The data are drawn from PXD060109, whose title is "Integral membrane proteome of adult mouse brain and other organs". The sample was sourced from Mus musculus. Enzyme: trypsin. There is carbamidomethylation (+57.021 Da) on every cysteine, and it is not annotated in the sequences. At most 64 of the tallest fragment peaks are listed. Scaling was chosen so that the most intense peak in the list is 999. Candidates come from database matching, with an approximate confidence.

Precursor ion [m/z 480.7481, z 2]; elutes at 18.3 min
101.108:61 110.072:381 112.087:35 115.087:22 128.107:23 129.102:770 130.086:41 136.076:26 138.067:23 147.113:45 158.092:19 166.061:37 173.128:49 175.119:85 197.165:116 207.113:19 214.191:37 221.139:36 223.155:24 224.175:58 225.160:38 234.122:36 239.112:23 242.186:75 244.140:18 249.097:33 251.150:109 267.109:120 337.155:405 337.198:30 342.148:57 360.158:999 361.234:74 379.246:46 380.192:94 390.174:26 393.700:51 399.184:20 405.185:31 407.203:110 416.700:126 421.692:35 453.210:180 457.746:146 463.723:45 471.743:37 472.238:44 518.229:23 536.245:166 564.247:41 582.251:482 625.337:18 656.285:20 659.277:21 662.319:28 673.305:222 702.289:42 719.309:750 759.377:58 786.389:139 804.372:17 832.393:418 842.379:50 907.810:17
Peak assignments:
y1+ +R 175.119
y3+ +YS(+27.99) 453.210
y4+ +E 582.251
y5+ +H 719.309
y5++ 360.158
y6+ +L 832.393
y6++ 416.700
b2+ +KL 242.186
b3+ +H 379.246
y1-NH3+ 158.092
y4-H2O+ 564.247
y5-NH3+ 702.289
b2-H2O+ 224.175
b2-NH3+ 225.160
b3-H2O+ 361.234
a1+ 101.108
a2+ 214.191
prec-H2O++ 471.743
prec-NH3++ 472.238
internal LH-CO 223.155
internal HE-CO 239.112
internal HE-H2O 249.097
internal LH 251.150
internal HE 267.109
internal LHE 380.192
imm H 110.072
imm R-NH3 112.087
imm Y 136.076
Proposed peptide: KLHEYS(+27.99)R
Confidence in the match: 0.85
Modifications: formylation on S6
Formula: C42H65N13O13
Theoretical neutral mass: 959.4825 Da
Error: -0.9 ppm
Bond coverage: 5 of 6
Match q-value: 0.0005
Observed mass: 959.482 Da